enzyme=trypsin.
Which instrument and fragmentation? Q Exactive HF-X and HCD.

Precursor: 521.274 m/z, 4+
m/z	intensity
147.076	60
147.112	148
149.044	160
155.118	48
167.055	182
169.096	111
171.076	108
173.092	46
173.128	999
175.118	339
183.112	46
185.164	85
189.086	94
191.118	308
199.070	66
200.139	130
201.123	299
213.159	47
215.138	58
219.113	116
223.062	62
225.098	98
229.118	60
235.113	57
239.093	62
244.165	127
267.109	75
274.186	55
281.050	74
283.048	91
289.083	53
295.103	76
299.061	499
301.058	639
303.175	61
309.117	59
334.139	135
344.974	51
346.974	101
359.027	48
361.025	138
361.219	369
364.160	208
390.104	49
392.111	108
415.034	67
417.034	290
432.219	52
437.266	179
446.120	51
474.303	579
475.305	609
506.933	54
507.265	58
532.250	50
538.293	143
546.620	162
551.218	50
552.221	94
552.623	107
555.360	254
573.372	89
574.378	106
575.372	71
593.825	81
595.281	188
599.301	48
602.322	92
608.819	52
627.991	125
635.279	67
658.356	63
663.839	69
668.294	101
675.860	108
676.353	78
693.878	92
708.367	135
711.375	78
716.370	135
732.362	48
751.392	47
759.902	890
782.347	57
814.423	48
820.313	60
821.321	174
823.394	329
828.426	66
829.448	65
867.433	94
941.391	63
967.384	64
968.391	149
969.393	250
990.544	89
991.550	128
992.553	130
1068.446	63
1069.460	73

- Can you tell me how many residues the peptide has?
  Residues: 19.

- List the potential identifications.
  SLPEHPAFQSDTGISALRR
Match confidence: secure

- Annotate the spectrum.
  175.118 y1 | 437.266 y8(2+) | 538.293 y10(2+) | 602.322 y11(2+) | 675.860 y12(2+) | 711.375 y13(2+) | 759.902 y14(2+) | 506.933 y14(3+) | 828.426 y15(2+) | 552.623 y15(3+) | 627.991 y17(3+) | 201.123 b2 | 732.362 b7 | 751.392 y14-17(2+) | 183.112 b2-18 | 867.433 b17-18(2+) | 173.128 a2 | 364.160 int PEH | 532.250 int PEHPA | 507.265 y14(3+) iso1

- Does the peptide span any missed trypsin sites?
  1, namely after R18.

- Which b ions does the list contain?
  b2 and b7.